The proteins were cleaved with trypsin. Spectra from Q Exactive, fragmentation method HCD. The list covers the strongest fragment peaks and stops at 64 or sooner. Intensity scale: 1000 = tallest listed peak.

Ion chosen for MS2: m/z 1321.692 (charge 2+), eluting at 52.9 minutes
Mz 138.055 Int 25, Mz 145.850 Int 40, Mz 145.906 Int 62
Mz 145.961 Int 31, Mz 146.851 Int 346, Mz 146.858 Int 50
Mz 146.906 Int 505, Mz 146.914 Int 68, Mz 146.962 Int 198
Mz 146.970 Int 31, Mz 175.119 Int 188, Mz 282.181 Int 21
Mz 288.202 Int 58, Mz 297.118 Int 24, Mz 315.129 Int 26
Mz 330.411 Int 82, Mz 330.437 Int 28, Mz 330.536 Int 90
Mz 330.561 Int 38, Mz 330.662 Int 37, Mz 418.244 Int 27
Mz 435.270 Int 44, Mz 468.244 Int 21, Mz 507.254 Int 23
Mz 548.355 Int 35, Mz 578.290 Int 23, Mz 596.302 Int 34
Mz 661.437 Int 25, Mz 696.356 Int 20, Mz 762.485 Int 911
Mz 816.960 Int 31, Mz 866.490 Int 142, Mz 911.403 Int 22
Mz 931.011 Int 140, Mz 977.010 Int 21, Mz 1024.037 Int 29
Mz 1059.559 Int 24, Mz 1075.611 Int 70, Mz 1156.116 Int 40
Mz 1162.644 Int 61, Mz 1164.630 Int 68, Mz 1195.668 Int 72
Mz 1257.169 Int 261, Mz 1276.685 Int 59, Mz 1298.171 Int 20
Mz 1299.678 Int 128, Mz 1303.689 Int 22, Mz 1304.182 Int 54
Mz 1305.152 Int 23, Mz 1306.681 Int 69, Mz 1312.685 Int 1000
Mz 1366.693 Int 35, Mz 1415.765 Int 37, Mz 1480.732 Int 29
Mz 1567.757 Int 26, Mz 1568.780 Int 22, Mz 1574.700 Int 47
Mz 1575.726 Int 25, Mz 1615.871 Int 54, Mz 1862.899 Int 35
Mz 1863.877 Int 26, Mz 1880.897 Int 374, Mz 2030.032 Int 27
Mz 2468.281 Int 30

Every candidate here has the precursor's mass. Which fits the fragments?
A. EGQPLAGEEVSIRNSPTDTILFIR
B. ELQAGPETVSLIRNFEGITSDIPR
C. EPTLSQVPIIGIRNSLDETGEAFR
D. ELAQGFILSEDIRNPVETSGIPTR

A, which is EGQPLAGEEVSIRNSPTDTILFIR.

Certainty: 99%
Labelled peaks:
y1 175.119
y2 288.202
y3 435.270
y4 548.355
y5 661.437
y6 762.485
y9 1075.611
y10 1162.644
y11 1276.685
y14^2 816.960
y15^2 866.490
y16^2 931.011
y18^2 1024.037
y19^2 1059.559
y21^2 1164.630
y23^2 1257.169
b3 315.129
b6 596.302
b9 911.403
b13 1366.693
b14 1480.732
b15 1567.757
b18 1880.897
b23 2468.281
y3-NH3 418.244
y12-NH3 1415.765
y14-NH3 1615.871
y21-NH3^2 1156.116
b3-H2O 297.118
b5-H2O 507.254
b6-H2O 578.290
b18-H2O 1862.899
b18-NH3 1863.877
parent-H2O^2 1312.685
int(PLA) 282.181
int(PLAGE) 468.244